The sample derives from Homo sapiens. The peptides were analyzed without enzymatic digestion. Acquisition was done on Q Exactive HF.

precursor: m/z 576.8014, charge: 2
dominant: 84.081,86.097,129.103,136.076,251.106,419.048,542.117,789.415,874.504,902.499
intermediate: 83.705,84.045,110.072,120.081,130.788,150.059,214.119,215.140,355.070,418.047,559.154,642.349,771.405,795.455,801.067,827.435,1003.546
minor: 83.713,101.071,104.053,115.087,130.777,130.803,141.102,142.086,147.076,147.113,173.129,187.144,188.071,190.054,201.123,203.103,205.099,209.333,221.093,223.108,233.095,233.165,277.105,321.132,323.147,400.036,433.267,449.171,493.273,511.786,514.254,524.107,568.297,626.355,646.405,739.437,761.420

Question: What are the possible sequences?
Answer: {"YGHRKFITM": "99%"}

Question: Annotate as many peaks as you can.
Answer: 84.081 imm(K-17), 86.097 imm(L/I), 104.053 imm(M), 110.072 imm(H), 120.081 imm(F), 136.076 imm(Y), 150.059 y1, 221.093 b2, 233.095 y2-18, 251.106 y2, 493.273 b8-18^2, 514.254 b4, 568.297 precursor-17^2, 642.349 b5, 761.420 a6, 771.405 b6-18, 789.415 b6, 795.455 y6, 874.504 a7, 902.499 b7, 1003.546 b8

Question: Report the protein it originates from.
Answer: Monoacylglycerol lipase ABHD2 (ABHD2, P08910), residues 95 to 103.